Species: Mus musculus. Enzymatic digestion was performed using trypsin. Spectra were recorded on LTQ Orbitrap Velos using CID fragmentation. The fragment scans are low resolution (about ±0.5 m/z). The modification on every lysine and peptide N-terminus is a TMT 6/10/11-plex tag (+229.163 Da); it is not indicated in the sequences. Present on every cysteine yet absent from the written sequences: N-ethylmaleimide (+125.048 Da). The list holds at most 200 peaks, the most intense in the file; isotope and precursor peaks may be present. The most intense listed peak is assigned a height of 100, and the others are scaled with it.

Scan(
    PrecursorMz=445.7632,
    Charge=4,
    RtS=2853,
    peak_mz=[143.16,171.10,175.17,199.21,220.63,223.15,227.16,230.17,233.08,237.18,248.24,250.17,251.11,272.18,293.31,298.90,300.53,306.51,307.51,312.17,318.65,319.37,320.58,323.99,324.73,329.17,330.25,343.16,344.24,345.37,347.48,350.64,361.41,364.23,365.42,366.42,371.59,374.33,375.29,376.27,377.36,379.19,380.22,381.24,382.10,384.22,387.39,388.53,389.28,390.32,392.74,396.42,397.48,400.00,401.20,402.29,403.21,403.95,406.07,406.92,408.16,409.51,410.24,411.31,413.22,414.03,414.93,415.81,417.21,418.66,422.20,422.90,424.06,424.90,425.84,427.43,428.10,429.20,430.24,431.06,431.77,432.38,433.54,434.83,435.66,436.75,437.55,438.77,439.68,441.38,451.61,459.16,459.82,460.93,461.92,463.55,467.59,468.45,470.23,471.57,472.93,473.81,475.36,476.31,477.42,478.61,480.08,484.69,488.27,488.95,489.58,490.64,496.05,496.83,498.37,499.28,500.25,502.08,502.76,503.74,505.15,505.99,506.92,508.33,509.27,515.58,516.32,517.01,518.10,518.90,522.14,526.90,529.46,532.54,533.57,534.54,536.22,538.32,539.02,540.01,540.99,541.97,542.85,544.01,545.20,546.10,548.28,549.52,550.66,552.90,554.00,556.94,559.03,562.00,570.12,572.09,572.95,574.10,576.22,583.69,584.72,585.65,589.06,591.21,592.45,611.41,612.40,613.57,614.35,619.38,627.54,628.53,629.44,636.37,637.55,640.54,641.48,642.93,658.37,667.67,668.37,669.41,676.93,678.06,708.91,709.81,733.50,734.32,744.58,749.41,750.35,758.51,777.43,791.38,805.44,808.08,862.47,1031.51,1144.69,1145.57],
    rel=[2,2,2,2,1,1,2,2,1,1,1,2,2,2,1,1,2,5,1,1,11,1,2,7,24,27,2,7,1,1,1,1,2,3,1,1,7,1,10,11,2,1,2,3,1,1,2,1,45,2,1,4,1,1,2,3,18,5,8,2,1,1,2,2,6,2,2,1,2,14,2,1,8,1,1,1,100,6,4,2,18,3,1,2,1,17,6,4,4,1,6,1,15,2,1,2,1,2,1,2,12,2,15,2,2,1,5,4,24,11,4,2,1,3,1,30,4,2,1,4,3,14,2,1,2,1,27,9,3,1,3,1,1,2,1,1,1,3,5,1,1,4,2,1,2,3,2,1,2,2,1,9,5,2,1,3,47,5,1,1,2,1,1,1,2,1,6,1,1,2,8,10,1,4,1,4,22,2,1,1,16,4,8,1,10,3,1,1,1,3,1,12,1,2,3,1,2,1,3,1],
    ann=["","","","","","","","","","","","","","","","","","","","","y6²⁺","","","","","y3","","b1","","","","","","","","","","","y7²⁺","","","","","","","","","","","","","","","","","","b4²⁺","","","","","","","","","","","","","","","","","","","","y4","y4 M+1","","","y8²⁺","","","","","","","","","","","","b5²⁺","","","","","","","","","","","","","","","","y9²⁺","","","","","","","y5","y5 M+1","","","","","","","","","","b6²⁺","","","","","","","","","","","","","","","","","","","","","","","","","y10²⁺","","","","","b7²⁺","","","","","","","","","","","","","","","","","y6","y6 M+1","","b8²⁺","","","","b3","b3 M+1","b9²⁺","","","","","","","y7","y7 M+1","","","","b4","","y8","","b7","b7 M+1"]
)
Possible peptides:
- LPCHLIIHAVGPR, probability 99%
Modified residues: only the fixed ones
Cleavages seen: 9 of 12
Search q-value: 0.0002
Source protein: Protein mono-ADP-ribosyltransferase PARP9 (Parp9, Q8CAS9)
Residues: 190-202
Organism: Mus musculus
Observed mass: 1779.024 Da
Order not fixed by the main ion series: P2-C3, G11-R13